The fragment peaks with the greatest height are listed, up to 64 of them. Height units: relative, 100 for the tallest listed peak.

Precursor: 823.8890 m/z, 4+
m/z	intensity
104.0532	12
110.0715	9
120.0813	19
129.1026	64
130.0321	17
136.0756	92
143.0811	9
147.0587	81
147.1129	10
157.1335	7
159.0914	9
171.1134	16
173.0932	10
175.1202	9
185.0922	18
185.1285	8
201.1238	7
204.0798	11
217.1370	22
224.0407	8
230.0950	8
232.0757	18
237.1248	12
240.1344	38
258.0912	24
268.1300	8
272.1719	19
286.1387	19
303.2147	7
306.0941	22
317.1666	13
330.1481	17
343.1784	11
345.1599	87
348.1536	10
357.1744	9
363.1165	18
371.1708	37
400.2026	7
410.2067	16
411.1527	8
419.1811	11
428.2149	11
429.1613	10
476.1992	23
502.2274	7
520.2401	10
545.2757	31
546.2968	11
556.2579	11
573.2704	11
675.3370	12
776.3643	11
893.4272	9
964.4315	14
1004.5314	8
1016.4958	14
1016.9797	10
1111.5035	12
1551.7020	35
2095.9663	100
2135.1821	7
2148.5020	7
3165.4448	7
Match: IGC[+71.0371]MIAATTTYPMTSKPEDVFAAM[+15.9949]ENERK (0.90)
Protein match: Aryl-phospho-beta-D-glucosidase BglH (bglH, P40740); Protein positions: 228-256; Species: Bacillus subtilis
Fragment matches: y18 = 2095.9663, immonium Y = 136.0756, b3 = 345.1599, y1-H2O = 129.1026, y9 3+ = 371.1708, y13 = 1551.7020, PMTSK internal = 545.2757, b4 = 476.1992, C[+71.0371]M internal = 306.0941, immonium F = 120.0813, GC[+71.0371] internal = 232.0757, GC[+71.0371]M internal = 363.1165, PMT internal = 330.1481, b2 = 171.1134, b10-H2O = 1016.4958, a3 = 317.1666, y9 = 1111.5035, immonium M = 104.0532, y5 = 675.3370, y9 2+ = 556.2579, y4 = 546.2968, GC[+71.0371]-CO internal = 204.0798, y13 2+ = 776.3643, AT internal = 173.0932, y1 = 147.1129, AA internal = 143.0811, y7 = 893.4272, IA internal = 185.1285, y2 = 303.2147, IA-CO internal = 157.1335

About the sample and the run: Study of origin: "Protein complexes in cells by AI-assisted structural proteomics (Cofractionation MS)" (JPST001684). In terms of species, the sample is from Bacillus subtilis subsp. subtilis str. 168. Sample conditions: strain: 168. Enzymatic digestion was performed using trypsin. MS instrument: Q Exactive.